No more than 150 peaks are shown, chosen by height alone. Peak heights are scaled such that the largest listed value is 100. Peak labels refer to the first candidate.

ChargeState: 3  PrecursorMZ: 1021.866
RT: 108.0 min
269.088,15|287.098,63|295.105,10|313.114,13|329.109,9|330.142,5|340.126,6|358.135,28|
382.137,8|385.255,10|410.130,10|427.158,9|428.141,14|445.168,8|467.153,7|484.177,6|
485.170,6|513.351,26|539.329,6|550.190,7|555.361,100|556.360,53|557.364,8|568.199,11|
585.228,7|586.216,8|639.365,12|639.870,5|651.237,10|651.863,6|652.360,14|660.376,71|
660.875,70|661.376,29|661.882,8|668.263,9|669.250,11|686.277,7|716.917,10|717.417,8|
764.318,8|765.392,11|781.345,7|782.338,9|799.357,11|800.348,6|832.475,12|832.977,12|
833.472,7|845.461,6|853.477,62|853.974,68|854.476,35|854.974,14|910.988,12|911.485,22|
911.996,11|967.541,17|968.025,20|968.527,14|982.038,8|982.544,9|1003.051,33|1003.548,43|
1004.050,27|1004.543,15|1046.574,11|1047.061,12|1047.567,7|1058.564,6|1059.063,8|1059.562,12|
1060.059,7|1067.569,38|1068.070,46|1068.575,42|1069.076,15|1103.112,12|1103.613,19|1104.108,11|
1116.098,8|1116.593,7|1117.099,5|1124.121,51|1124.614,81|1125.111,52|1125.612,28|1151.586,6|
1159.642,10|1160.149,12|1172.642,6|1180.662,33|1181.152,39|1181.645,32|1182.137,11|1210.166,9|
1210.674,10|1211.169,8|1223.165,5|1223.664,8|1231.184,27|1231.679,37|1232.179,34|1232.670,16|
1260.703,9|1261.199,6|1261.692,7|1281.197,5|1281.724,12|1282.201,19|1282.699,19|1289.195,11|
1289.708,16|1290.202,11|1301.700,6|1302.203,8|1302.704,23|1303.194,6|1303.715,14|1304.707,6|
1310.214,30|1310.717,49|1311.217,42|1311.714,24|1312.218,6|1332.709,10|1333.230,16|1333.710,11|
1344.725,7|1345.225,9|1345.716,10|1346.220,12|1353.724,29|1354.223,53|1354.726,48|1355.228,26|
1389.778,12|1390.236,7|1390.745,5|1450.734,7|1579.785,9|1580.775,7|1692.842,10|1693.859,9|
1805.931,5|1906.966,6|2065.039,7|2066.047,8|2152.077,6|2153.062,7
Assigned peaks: y3 +PLR (385.26), y4 +K[Acetyl] (555.36), y11 2+ (660.38), y12 2+ +L (716.92), y14 2+ +C[Carbamidomethyl]I (853.48), y15 2+ +D (910.99), y16 2+ +L (967.54), y17 2+ +A (1003.05), y18 2+ +E (1067.57), y19 2+ +L (1124.12), y20 2+ +L (1180.66), y21 2+ +T (1231.18), y23 2+ +GT (1310.21), y24 2+ +S (1353.72), b3 +DGN (287.10), b4 +A (358.14), b5 +S (445.17), y11-NH3 (1302.70), y11-NH3 2+ (651.86), y18-H2O 2+ (1058.56), y24-H2O 2+ (1344.73), b3-H2O (269.09), b4-H2O (340.13), b5-H2O (427.16), b5-NH3 (428.14), b6-H2O (484.18), b6-NH3 (485.17), b7-H2O (585.23), b7-NH3 (586.22), b8-H2O (686.28), b9-H2O (799.36), b9-NH3 (800.35), a4 (330.14), y4 isotope (556.36), y4 2nd isotope (557.36), y11 2+ isotope (660.88), y11 2+ 2nd isotope (661.38), y11 2+ 3rd isotope (661.88), y12 2+ isotope (717.42), y14 2+ isotope (853.97), y14 2+ 2nd isotope (854.48), y14 2+ 3rd isotope (854.97), y15 2+ isotope (911.49), y17 2+ isotope (1003.55), y17 2+ 2nd isotope (1004.05), y17 2+ 3rd isotope (1004.54), y18-H2O 2+ isotope (1059.06), y18-H2O 2+ 2nd isotope (1059.56), y18-H2O 2+ 3rd isotope (1060.06), y18 2+ isotope (1068.07), y18 2+ 2nd isotope (1068.58), y18 2+ 3rd isotope (1069.08), y19 2+ isotope (1124.61), y19 2+ 2nd isotope (1125.11), y19 2+ 3rd isotope (1125.61), y21 2+ isotope (1231.68), y21 2+ 2nd isotope (1232.18), y21 2+ 3rd isotope (1232.67), y11-NH3 isotope (1303.72), y23 2+ isotope (1310.72), y23 2+ 2nd isotope (1311.22), y23 2+ 3rd isotope (1311.71), y24-H2O 2+ isotope (1345.23), y24-H2O 2+ 2nd isotope (1345.72), y24-H2O 2+ 3rd isotope (1346.22), y24 2+ isotope (1354.22), y24 2+ 2nd isotope (1354.73), y24 2+ 3rd isotope (1355.23)
Best candidate: DGNASGTTLLEALDC[Carbamidomethyl]ILPPTRPTDK[Acetyl]PLR
Chance of being right: 99%
Monoisotopic mass: 3062.5706 Da
Intensity explained: 69%
Bonds covered: 15 of 27
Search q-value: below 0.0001
Neutral mass: 3062.576 Da
Order not shown by the fragments: D1-N3, G6-T7, C15-I16, P18-D24, P26-R28

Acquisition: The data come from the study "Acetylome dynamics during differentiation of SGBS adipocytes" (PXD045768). The biological source of the sample is Homo sapiens. Recorded for this sample: strain: SGBS; material: differentiating adipocytes (cells); treatment: adipogenic differentiation; extract: acetyl-lysine immunoaffinity enriched peptides. Digest: trypsin. Spectra were acquired on Q Exactive HF.